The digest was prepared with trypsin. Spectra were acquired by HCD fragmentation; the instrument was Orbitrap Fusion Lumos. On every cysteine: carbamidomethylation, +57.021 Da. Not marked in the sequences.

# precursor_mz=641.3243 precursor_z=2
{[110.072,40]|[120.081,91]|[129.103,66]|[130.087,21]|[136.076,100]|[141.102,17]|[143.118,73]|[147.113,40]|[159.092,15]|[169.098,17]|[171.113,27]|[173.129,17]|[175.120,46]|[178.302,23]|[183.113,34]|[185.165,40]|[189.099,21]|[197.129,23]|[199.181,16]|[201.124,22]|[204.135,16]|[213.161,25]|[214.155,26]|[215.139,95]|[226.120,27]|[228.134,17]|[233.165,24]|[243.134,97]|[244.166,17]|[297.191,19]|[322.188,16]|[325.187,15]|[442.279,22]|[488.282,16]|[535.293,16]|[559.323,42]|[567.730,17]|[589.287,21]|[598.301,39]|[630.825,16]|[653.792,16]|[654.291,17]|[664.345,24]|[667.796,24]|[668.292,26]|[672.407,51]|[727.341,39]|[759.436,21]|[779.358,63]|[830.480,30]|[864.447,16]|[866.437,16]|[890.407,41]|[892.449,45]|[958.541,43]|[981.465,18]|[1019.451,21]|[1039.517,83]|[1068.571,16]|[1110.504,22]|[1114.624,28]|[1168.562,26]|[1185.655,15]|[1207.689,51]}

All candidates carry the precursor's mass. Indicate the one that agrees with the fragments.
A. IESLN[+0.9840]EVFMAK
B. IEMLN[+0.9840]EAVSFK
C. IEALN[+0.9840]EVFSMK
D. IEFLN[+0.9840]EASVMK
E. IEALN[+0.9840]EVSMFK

D (IEFLN[+0.9840]EASVMK). Matched b and y fragment ions: 4 for A, 4 for B, 4 for C, 8 for D and 4 for E.

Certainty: 99%
Interpreted peaks: 120.081 -> imm. F, 129.103 -> y1-18, 130.087 -> y1-17, 147.113 -> y1, 215.139 -> a2, 243.134 -> b2, 535.293 -> y5, 664.345 -> y6, 779.358 -> y7, 892.449 -> y8, 1039.517 -> y9, 1168.562 -> y10